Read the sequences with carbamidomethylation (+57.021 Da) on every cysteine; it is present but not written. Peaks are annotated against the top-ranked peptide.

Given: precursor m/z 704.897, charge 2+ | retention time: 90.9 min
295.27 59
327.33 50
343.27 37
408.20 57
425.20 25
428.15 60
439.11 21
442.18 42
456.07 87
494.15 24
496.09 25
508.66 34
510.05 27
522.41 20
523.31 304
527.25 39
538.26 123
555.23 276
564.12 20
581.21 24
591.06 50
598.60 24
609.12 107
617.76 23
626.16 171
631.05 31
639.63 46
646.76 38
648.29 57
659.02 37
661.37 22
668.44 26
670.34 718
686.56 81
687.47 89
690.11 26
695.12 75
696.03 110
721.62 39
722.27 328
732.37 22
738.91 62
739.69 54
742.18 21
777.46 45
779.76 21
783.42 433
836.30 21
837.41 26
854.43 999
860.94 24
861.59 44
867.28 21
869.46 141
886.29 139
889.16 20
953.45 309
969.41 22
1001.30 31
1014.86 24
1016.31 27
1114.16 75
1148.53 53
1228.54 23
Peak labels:
- 295.27: y2 +NR[Label:13C(6)]
- 408.20: y3 +I
- 523.31: y4 +D
- 670.34: y5 +F
- 783.42: y6 +I
- 854.43: y7 +A
- 953.45: y8 +V
- 343.27: b3 +LDN
- 456.07: b4 +L
- 555.23: b5 +V
- 626.16: b6 +A
- 886.29: b8 +IF
- 1228.54: b11 +DIN
- 837.41: y7-NH3
- 439.11: b4-NH3
- 538.26: b5-NH3
- 609.12: b6-NH3
- 722.27: b7-NH3
- 869.46: b8-NH3
- 428.15: a4
- 527.25: a5
- 696.03: prec-H2O++
Rank 1: LDNLVAIFDINR[Label:13C(6)] [99%]
Formula: C57[13C]6H103N17O19; Theoretical neutral mass: 1407.7817 Da; Explained intensity: 75%; Measured neutral mass: 1407.779 Da; Order taken from the database: L1-N3

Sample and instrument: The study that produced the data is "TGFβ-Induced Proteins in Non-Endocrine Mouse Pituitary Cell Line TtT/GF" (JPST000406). The material is from Mus musculus. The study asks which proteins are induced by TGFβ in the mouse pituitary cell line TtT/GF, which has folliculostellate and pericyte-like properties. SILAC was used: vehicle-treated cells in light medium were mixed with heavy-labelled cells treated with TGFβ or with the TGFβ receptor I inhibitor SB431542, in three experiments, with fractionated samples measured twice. Conditions of this sample: strain: TtT/GF; material: cultured cells; silac mix: vehicle (light) and TGFβ (heavy); fraction: fraction 2. Protease for the digest: trypsin. Note that the instrument was LTQ Orbitrap. Fragments were measured at unit resolution, so match them within 0.5 m/z.